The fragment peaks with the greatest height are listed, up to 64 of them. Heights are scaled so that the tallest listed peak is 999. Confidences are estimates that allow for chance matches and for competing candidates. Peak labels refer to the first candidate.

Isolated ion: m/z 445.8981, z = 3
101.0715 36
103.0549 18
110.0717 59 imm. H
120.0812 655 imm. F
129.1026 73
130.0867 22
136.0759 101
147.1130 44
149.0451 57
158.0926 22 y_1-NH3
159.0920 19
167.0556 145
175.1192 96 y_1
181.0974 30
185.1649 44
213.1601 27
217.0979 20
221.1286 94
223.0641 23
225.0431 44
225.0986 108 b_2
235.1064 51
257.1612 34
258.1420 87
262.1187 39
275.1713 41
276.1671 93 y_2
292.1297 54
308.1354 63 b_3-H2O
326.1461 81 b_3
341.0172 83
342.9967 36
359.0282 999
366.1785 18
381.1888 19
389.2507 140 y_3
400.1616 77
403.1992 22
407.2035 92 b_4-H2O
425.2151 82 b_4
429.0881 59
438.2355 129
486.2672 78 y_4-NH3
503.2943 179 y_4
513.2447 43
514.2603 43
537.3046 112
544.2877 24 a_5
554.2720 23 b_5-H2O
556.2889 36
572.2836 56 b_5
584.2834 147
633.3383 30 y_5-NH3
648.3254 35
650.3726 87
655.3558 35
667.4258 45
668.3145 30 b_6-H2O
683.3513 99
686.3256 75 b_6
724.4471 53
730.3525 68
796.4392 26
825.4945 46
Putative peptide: SHTVFNFNLTR 99%
Modifications: none | Monoisotopic mass: 1334.6731 Da | Precursor error: -0.5 ppm | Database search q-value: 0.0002 | Protein: Kinesin-like protein (Tb06.28P18.680, Q585N4) | Organism: Trypanosoma brucei | Observed mass: 1334.672 Da | Order not fixed by the main ion series: S1-H2

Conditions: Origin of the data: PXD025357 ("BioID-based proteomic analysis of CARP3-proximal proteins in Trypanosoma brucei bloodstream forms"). The sample analysed here came from Trypanosoma brucei. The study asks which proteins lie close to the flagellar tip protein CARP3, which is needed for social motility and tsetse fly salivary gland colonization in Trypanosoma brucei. Recorded for this sample: material: cells; time: bloodstream form. Enzyme used for proteolysis: trypsin. Mass spectrometer: Q Exactive. The peak lists were processed by MaxQuant, which moves fragments of known charge to their 1+ m/z.